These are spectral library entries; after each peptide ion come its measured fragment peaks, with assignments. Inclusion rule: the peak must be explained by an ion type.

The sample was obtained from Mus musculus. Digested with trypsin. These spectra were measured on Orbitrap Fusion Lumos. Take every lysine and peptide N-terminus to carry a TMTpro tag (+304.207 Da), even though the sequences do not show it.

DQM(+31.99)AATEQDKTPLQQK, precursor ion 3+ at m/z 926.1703
917.574; 100 "y5"
451.320; 51 "y1"
853.404; 41 "b5"
420.242; 39 "b1"
305.214; 36 "intact tag"
1326.580; 35 "b9"
707.437; 28 "y3"
1018.620; 26 "y6"
579.378; 24 "y2"
711.330; 19 "b3"
782.369; 18 "b4"
1859.926; 16 "b11"
1211.558; 16 "b8"
1083.494; 16 "b7"
954.450; 14 "b6"
562.352; 12 "y2-NH3"
725.966; 11 "y7(2+)"
548.299; 11 "b2"
920.171; 10 "precursor-H2O(3+)"
900.545; 10 "y5-NH3"
1758.877; 9 "b10"
690.411; 8 "y3-NH3"
676.393; 7 "int. QDK"
754.373; 7 "a4"
Confidence in the match: probable

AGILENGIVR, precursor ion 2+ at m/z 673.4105
175.119; 100 "y1"
558.336; 57 "y5"
546.357; 43 "b3"
959.547; 41 "b7"
376.252; 40 "b1"
305.214; 34 "intact tag"
257.161; 23 "y2-NH3"
433.274; 22 "b2"
659.441; 22 "b4"
788.484; 21 "b5"
970.567; 20 "y9"
444.294; 18 "y4"
348.257; 17 "a1"
541.309; 15 "y5-NH3"
518.363; 13 "a3"
158.092; 11 "y1-NH3"
274.187; 10 "y2"
800.462; 10 "y7"
285.156; 9 "int. NGI"
Confidence in the match: secure

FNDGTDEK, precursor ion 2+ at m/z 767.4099
580.360; 100 "y2"
451.318; 81 "y1"
305.213; 59 "intact tag"
681.350; 52 "b3"
954.446; 51 "b6"
853.454; 42 "y5"
452.281; 30 "b1"
1083.494; 24 "b7"
424.286; 17 "a1"
1082.523; 16 "y7"
562.351; 12 "y2-H2O"
695.385; 12 "y3"
839.420; 9 "b5"
936.441; 9 "b6-H2O"
Confidence in the match: probable

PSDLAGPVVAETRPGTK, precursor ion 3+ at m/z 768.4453
604.328; 100 "b3"
1515.887; 90 "y12"
706.444; 78 "y4"
305.214; 78 "intact tag"
963.592; 64 "y6"
845.472; 63 "b6"
1458.858; 57 "y11"
788.449; 50 "b5"
717.413; 42 "b4"
1586.926; 41 "y13"
451.321; 39 "y1"
1163.674; 30 "y8"
1041.595; 25 "b8"
850.502; 23 "y14(2+)"
1262.747; 23 "y9"
Confidence in the match: secure